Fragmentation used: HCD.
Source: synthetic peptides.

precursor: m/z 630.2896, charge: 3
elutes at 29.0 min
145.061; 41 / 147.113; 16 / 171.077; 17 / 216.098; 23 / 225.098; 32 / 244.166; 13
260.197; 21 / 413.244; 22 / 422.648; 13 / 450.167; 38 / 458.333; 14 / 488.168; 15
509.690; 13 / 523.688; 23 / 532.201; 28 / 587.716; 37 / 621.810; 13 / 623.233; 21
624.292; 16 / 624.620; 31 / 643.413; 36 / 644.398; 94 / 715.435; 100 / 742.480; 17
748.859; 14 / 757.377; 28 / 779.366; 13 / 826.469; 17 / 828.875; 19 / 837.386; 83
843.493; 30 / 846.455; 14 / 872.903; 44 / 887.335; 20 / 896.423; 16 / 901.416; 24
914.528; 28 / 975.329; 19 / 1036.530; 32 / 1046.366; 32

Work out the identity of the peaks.
147.11 (y1) | 260.20 (y2) | 458.33 (y4) | 644.40 (y6) | 715.44 (y7) | 843.49 (y8) | 914.53 (y9) | 757.38 (y14(2+)) | 837.39 (y15(2+)) | 872.90 (y16(2+)) | 901.42 (y17(2+)) | 145.06 (b2) | 216.10 (b3) | 422.65 (b8(2+)) | 975.33 (b9) | 488.17 (b9(2+)) | 1046.37 (b10) | 523.69 (b10(2+)) | 587.72 (b11(2+)) | 623.23 (b12(2+)) | 826.47 (y8-NH3) | 413.24 (y8-H2O(2+)) | 748.86 (y14-NH3(2+)) | 828.88 (y15-NH3(2+)) | 624.29 (prec-H2O(3+)) | 225.10 (int(HS))

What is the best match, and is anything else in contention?
SGAC(cam)EDHSMAQAGEVVLK (very strong)

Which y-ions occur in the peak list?
y1, y2, y4, y6, y7, y8, y9, y14, y15, y16 and y17.

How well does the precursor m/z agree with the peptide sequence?
Theoretical m/z 630.2891; mass error +0.8 ppm.

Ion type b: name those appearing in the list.
b2, b3, b8, b9, b10, b11 and b12.

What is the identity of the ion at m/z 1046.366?
m/z 1046.366 is due to b10, that is, the first 10 residues (SGACEDHSMA), charge 1+.